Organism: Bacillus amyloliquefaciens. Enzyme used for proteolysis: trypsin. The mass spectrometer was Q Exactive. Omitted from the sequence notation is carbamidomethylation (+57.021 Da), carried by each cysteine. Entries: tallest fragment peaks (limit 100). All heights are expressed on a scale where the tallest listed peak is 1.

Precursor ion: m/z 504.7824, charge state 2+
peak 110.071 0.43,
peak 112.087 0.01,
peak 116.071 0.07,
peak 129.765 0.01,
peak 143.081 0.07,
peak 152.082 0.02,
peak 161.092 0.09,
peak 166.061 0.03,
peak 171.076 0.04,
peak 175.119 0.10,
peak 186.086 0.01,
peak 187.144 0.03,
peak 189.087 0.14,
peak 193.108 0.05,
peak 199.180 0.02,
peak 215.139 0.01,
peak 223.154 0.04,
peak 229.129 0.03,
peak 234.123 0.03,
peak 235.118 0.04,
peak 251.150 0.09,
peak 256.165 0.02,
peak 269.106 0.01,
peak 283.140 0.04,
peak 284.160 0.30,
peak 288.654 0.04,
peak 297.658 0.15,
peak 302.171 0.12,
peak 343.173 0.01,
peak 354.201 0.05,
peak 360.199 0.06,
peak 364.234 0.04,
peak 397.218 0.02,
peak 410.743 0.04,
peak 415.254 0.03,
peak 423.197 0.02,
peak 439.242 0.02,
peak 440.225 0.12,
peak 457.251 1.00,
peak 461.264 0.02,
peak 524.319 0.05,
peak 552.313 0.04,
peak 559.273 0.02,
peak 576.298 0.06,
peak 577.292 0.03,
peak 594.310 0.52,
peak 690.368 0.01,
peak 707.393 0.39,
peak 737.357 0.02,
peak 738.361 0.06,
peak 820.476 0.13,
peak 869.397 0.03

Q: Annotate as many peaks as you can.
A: H immonium = 110.071 | R-NH3 immonium = 112.087 | a_2+ = 161.092 | b_2-H2O+ = 171.076 | y_1+ = 175.119 | internal GQ = 186.086 | internal TI-CO = 187.144 | b_2+ = 189.087 | internal TI = 215.139 | internal LH-CO = 223.154 | y_4++ = 229.129 | internal HP = 235.118 | internal LH = 251.150 | internal PGQ = 283.140 | b_3-H2O+ = 284.160 | y_5++ = 297.658 | b_3+ = 302.171 | y_3-NH3+ = 343.173 | y_6++ = 354.201 | y_3+ = 360.199 | internal ILH = 364.234 | y_7++ = 410.743 | b_4+ = 415.254 | y_4-H2O+ = 439.242 | y_4-NH3+ = 440.225 | y_4+ = 457.251 | y_8++ = 461.264 | a_5+ = 524.319 | b_5+ = 552.313 | y_5+ = 594.310 | y_6-NH3+ = 690.368 | y_6+ = 707.393 | y_7+ = 820.476

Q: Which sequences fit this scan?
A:
1. STILHPGQR (near certain)

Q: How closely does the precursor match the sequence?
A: Calc. m/z 504.7829, error -1.0 ppm.

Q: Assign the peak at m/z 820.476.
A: m/z 820.476: y_7+, the last 7 residues (ILHPGQR), charge 1+.